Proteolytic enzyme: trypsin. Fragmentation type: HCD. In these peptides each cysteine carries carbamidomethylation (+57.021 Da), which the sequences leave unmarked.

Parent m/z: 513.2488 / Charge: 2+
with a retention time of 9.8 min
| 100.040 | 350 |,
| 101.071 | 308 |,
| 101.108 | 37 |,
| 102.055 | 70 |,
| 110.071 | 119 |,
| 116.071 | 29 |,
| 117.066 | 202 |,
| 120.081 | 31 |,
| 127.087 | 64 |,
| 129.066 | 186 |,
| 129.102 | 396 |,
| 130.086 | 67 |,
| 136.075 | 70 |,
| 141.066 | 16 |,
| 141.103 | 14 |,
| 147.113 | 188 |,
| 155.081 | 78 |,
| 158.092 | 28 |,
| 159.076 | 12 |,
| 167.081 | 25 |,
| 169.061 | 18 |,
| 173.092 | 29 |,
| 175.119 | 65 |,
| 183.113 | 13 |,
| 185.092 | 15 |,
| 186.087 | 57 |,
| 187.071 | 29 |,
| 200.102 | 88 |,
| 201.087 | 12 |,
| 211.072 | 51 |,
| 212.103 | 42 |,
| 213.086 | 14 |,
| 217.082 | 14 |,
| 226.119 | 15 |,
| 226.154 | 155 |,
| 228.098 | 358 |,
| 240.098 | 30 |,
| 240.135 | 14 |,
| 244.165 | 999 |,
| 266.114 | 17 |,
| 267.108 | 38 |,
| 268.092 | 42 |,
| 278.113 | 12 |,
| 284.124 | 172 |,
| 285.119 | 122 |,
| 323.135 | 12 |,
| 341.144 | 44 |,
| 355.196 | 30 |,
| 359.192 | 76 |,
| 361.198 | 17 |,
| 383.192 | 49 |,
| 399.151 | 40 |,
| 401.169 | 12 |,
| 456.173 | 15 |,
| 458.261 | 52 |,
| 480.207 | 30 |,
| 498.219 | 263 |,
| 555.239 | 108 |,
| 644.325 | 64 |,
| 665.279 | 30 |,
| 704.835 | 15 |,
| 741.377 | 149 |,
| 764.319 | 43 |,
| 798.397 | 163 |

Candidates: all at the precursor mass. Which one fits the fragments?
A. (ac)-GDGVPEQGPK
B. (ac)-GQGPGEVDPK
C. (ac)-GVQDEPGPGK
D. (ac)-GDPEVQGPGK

B.

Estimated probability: 99%
Peaks accounted for: y1 147.113, y2 244.165, y3 359.192, y4 458.261, y6 644.325, y7 741.377, y8 798.397, b1 100.040, b2 228.098, b3 285.119, y1-18 129.102, y1-17 130.086, y2-18 226.154, b2-17 211.072, b3-18 267.108, b3-17 268.092, b8-18 764.319, a2 200.102, int(GP-28) 127.087, int(GP) 155.081, int(QG-28) 158.092, int(GE-28) 159.076, int(GE-18) 169.061, int(DP-28) 185.092, int(QG) 186.087, int(GE) 187.071, int(GPG) 212.103, int(DP) 213.086, int(PGE-18) 266.114, int(PGE) 284.124, int(GPGE) 341.144, int(PGEV) 383.192, int(GEVD) 401.169, int(PGEVD) 498.219, imm(Q) 101.071, imm(K) 101.108, imm(E) 102.055